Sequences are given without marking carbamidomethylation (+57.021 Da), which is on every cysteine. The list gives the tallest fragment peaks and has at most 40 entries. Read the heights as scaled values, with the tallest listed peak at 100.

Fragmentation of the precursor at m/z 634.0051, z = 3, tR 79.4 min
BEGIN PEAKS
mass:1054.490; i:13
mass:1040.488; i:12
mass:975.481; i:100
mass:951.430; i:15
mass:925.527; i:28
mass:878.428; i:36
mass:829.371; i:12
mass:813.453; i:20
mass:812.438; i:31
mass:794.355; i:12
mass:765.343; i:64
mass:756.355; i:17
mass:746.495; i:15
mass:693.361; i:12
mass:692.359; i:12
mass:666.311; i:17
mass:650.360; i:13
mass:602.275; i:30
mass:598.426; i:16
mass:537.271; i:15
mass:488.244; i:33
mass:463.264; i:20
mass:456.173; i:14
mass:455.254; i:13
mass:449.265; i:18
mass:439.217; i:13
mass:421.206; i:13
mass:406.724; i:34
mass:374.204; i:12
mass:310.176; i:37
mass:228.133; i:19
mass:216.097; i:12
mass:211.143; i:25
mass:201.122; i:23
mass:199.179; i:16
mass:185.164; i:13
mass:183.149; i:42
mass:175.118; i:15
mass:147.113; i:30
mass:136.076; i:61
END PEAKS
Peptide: FKTHLANLPIYYEYK, 99%
Modified residues: none
Monoisotopic mass: 1898.9931 Da
Precursor error: +0.2 ppm
Bond coverage: 8 of 14
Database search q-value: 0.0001
Precursor neutral mass: 1898.993 Da
Ion assignments:
147.113: y1
310.176: y2
439.217: y3
602.275: y4
765.343: y5
878.428: y6
975.481: y7
488.244: y7 2+
812.438: b7
406.724: b7 2+
925.527: b8
463.264: b8 2+
421.206: y3-H2O
183.149: internal-LP-CO
211.143: internal-LP
228.133: internal-NL
374.204: internal-PIY
456.173: internal-YYE
537.271: internal-PIYY
666.311: internal-PIYYE
829.371: internal-PIYYEY
136.076: imm(Y)

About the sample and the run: Digested with trypsin.